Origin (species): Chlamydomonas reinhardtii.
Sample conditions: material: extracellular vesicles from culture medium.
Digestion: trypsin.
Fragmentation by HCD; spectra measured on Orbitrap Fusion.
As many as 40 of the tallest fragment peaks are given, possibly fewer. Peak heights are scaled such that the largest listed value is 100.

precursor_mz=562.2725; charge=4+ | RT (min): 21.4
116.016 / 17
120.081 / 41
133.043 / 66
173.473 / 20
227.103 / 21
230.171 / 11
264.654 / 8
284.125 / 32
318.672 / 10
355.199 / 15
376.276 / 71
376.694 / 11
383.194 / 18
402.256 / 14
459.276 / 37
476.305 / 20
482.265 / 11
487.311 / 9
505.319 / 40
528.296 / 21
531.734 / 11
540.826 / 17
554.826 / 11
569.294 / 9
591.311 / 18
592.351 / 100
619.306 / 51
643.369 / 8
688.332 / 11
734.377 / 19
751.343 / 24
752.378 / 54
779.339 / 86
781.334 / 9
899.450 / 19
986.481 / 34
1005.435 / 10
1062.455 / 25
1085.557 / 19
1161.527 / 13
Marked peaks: 592.351 (y3); 779.339 (b5); 376.276 (y1); 133.043 (immonium C(cam)); 752.378 (y4); 619.306 (b4); 120.081 (immonium F); 505.319 (y2); 459.276 (b3); 986.481 (y6); 284.125 (int PEG); 1062.455 (b8); 751.343 (a5); 227.103 (int PE); 734.377 (y11 2+); 899.450 (y5); 1085.557 (y7); 591.311 (a4); 383.194 (int PEGV); 402.256 (b2); 1161.527 (b9); 482.265 (int PEGVV); 376.694 (y4 2+); 230.171 (whole tag); 1005.435 (b7); 569.294 (int PEGVVS); 487.311 (y2-H2O)
Best hit: (+229.16)-TAGC(+57.02)C(+57.02)PEGVVSFC(+57.02)SEK(+229.16)
Estimated probability: 99%
Modified residues: a TMT 6/10/11-plex tag on the N-terminus, carbamidomethylation on C4, carbamidomethylation on C5, carbamidomethylation on C13 and a TMT 6/10/11-plex tag on K16 | Formula: C88[13C]8H154N22[15N]2O31S3 | Calculated monoisotopic mass: 2245.0583 Da | Bonds covered: 13 of 15 | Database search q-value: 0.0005 | Measured neutral mass: 2245.061 Da | Residues the ladder does not order: T1-A2, P6-E7